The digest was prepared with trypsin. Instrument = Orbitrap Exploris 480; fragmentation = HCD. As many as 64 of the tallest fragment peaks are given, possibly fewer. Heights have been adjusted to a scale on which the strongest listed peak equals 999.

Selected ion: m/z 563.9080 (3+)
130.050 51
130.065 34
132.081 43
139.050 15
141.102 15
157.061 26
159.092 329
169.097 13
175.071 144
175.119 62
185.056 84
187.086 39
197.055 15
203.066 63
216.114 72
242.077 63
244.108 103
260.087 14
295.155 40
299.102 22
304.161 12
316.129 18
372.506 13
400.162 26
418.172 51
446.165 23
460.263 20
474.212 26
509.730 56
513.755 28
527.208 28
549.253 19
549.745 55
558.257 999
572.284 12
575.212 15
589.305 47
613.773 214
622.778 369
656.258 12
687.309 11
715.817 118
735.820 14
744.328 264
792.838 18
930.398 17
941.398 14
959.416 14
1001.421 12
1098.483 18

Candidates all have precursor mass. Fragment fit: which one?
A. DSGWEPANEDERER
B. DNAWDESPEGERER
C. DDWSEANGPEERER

Candidate A.

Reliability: secure, 99%
Matched peaks: 175.119 y1+ | 304.161 y2+ | 460.263 y3+ | 589.305 y4+ | 295.155 y4++ | 474.212 y7++ | 509.730 y8++ | 558.257 y9++ | 622.778 y10++ | 715.817 y11++ | 744.328 y12++ | 203.066 b2+ | 260.087 b3+ | 446.165 b4+ | 575.212 b5+ | 687.309 y5-NH3+ | 930.398 y7-NH3+ | 1001.421 y8-NH3+ | 1098.483 y9-NH3+ | 549.253 y9-H2O++ | 549.745 y9-NH3++ | 613.773 y10-H2O++ | 735.820 y12-NH3++ | 185.056 b2-H2O+ | 242.077 b3-H2O+ | 175.071 a2+ | 418.172 a4+ | 141.102 int(PA-CO) | 169.097 int(PA) | 216.114 int(GW-CO) | 244.108 int(GW) | 316.129 int(WE) | 527.208 int(PANED) | 159.092 imm W